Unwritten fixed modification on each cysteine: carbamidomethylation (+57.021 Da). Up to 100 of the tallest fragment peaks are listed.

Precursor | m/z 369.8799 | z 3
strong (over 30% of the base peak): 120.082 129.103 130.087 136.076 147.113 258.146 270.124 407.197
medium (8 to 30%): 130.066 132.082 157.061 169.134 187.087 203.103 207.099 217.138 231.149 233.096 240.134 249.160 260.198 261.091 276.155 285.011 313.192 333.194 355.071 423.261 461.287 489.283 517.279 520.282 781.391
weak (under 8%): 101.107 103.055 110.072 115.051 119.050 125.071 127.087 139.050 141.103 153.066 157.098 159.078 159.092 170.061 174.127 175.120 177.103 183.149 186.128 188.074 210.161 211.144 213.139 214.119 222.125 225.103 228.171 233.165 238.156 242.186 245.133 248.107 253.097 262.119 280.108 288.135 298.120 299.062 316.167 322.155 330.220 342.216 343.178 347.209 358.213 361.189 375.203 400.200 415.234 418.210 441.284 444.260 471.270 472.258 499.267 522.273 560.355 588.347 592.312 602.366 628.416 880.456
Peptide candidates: {"VKVGGFLMEK": "high"}
Modified residues: none; Formula: C51H86N12O13S; Theoretical neutral mass: 1106.6158 Da; Precursor mass error: +1.9 ppm; Explained intensity: 48%; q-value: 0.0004; From protein: Phosphoglycerate kinase (pgk, A0A0B7GTT2); Observed mass: 1106.618 Da; Residues whose order the peaks leave open: V1-K2
Annotated peaks:
y1 +K: 147.11
y2 +E: 276.16
y3 +M: 407.20
y4 +L: 520.28
y7 +GGF: 781.39
y8 +V: 880.46
b2 +VK: 228.17
b5 +VGG: 441.28
b6 +F: 588.35
y1-18: 129.10
y1-17: 130.09
y2-18: 258.15
y2-17^2+: 130.07
b2-18: 210.16
b2-17: 211.14
b7-18^2+: 342.22
b9-18^2+: 472.26
a6: 560.36
internal VGG: 214.12
internal GGF: 262.12
internal VGGF: 361.19
internal GGFL: 375.20
immonium K: 101.11
immonium F: 120.08

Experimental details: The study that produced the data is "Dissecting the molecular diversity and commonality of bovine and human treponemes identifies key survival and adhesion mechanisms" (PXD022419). Recorded for this sample: material: cell pellet. enzyme=trypsin. MS used: Q Exactive.